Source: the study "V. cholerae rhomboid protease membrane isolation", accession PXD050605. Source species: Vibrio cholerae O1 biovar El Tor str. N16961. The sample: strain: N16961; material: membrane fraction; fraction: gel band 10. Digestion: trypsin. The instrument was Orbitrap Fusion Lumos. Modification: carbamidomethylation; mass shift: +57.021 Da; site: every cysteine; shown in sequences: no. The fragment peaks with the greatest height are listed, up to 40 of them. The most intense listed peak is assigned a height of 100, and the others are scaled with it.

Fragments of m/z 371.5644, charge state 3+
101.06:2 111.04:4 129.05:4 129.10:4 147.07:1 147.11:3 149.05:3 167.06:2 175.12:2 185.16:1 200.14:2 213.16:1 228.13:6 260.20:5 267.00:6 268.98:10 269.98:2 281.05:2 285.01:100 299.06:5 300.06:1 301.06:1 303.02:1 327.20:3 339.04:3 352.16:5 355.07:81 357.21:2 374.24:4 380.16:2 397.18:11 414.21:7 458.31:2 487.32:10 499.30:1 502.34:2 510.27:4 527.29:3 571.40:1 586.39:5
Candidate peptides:
1. KGNNLVLNLK, probability 0.99
Formula: C49H89N15O14 | Intensity explained: 19% | Protein: ParB family protein (VC_A1114, Q9KKJ3) | Precursor neutral mass: 1111.671 Da
Interpreted peaks: y1-H2O at 129.10 | y1 at 147.11 | y2 at 260.20 | y3-NH3 at 357.21 | y3 at 374.24 | b4-NH3 at 397.18 | b4 at 414.21 | y4 at 487.32 | a5 at 499.30 | b5-NH3 at 510.27 | b5 at 527.29 | y5 at 586.39